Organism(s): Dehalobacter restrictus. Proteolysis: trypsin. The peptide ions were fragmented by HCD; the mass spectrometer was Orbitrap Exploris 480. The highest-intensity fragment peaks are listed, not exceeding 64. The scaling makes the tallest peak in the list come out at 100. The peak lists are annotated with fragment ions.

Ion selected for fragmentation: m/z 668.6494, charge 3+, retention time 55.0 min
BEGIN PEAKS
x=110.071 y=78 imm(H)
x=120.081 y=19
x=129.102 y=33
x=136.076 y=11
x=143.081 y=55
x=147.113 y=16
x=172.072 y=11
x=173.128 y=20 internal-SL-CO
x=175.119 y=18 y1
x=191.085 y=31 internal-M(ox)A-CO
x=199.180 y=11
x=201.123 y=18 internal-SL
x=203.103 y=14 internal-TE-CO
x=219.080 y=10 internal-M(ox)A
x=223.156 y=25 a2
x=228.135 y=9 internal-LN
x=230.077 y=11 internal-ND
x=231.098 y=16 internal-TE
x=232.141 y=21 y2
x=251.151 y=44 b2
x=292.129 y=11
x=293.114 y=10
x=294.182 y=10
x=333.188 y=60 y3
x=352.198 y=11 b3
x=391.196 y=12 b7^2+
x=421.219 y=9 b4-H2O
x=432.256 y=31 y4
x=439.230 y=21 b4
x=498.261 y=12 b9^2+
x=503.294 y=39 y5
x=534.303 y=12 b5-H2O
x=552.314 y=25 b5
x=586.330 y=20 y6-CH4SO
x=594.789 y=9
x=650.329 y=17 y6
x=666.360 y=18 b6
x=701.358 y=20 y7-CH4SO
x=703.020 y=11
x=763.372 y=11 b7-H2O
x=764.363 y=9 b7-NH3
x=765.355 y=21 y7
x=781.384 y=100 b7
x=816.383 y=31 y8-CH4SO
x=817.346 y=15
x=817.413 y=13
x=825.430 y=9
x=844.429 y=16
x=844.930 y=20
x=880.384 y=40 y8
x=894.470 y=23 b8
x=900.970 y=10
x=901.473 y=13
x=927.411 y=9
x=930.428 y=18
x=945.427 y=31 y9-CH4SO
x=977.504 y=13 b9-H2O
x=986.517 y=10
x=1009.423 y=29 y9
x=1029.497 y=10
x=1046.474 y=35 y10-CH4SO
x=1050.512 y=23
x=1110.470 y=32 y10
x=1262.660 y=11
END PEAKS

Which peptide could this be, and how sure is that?
* HLTSLNDLTEDDM(ox)AVTGR (99%)

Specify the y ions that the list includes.
y1, y2, y3, y4, y5, y6, y7, y8, y9 and y10.

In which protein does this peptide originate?
HIT domain-containing protein (GQ588_03280, A0A857DG03), residues 46 to 63.

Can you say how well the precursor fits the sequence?
The calculated m/z equals 668.6495; accordingly, the error equals -0.1 ppm.